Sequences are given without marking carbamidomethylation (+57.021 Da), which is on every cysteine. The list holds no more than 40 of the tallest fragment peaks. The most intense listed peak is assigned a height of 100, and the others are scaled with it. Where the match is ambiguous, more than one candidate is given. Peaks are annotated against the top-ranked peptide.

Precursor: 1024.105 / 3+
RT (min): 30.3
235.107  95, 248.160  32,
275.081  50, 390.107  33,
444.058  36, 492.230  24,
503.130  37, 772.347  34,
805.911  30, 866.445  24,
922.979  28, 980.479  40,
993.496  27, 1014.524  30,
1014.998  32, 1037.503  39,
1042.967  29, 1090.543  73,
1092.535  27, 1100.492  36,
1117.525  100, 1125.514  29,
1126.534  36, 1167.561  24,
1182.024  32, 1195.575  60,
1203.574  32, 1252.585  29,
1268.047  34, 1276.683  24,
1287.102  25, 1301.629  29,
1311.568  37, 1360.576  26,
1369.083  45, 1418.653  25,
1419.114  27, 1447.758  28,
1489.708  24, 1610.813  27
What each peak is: 1447.76 -> y12 | 1610.81 -> y13 +Y | 805.91 -> y13++ | 1042.97 -> y17++ | 1100.49 -> y18++ +D | 1182.02 -> y19++ +Y | 1268.05 -> y21++ +GD | 1311.57 -> y22++ +S | 1369.08 -> y23++ +D | 235.11 -> b2 +SF | 1360.58 -> y23-NH3++
Ranking:
1) SFVDSGDYDDEDDYPDLNDRLEGYKK (confidence 0.90)
Modified residues: none
Molecular formula: C132H188N32O53
Calculated mass: 3069.2999 Da
Explained intensity: 29%
Order not shown by the fragments: S1-F2, G6-D7, D10-D13, P15-K26

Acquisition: The sample was sourced from Pocillopora acuta. Sample conditions: material: whole larvae (pool of 10); time: planula larva. Proteolysis: trypsin. The spectra come from Q Exactive HF, and fragmentation was by HCD.